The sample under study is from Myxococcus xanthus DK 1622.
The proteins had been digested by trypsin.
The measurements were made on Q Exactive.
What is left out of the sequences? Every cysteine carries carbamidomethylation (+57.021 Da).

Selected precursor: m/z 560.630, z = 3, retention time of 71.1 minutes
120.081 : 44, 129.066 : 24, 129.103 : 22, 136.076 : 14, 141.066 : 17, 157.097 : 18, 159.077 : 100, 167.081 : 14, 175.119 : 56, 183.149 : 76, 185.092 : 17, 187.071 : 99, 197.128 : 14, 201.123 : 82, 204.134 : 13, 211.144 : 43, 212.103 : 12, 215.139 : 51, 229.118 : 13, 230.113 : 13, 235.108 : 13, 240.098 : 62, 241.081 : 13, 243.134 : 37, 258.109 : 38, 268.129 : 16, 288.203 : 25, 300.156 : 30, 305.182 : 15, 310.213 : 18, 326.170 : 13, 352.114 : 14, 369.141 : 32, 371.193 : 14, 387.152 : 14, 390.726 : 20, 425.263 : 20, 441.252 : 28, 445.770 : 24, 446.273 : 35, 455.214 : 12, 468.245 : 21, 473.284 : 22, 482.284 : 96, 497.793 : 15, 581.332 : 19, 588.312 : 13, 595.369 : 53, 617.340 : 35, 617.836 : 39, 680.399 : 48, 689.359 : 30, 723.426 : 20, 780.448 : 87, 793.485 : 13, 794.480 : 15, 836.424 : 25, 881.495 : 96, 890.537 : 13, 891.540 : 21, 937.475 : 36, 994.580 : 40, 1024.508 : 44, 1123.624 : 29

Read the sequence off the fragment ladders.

The precursor, m/z 560.630 with charge state 3+, has neutral mass 1678.868 Da.

y-ion series, C-terminus onward, starting at 19.018 (water plus a proton):
y1 175.119: +156.101 = R
y2 288.203: +113.084 = L/I
y3 425.263: +137.060 = H
y4 482.284: +57.021 = G
y5 595.369: +113.085 = L/I
y6 723.426: +128.057 = Q
y7 780.448: +57.022 = G
y8 881.495: +101.047 = T
y9 994.580: +113.085 = L/I
y10 1123.624: +129.044 = E
MH+ minus the last y ion: 556.25 = a gap of unknown composition

b series from the N-terminal end, starting value H+ (1.007):
b? 187.071: +186.064 = perhaps W, or A + D, or E + G (order unknown)
b? 300.156: +113.085 = L/I

Joining the ladders at b 300.156 and y 1123.624: 257.10 = perhaps A + W, or C(+57.02) + P, or E + Q (order unknown)

These steps get as far as [186.064]L[257.10]ELTGQLGHLR, leaving the gaps open. Each L may be isoleucine.

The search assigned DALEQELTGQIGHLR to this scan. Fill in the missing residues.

DA weighs 186.064, for the gap of 186.064.
EQ weighs 257.101, for the gap of 257.10.
The peptide's calculated mass is 1678.864 Da.

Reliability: confident, 99%
Peak annotations:
159.077: a2
187.071: b2
482.284: y4
881.495: y8
780.448: y7
240.098: int. EQ-H2O
175.119: y1
595.369: y5
215.139: int. LT
994.580: y9
617.836: y11-NH3²⁺
258.109: int. EQ
243.134: int. LE
617.340: y11-H2O²⁺
369.141: int. EQE-H2O
300.156: b3
1123.624: y10
441.252: y8²⁺
288.203: y2
723.426: y6
390.726: y7²⁺
425.263: y3
497.793: y9²⁺
371.193: int. LEQ
197.128: int. LT-H2O
387.152: int. EQE
230.113: int. EQ-CO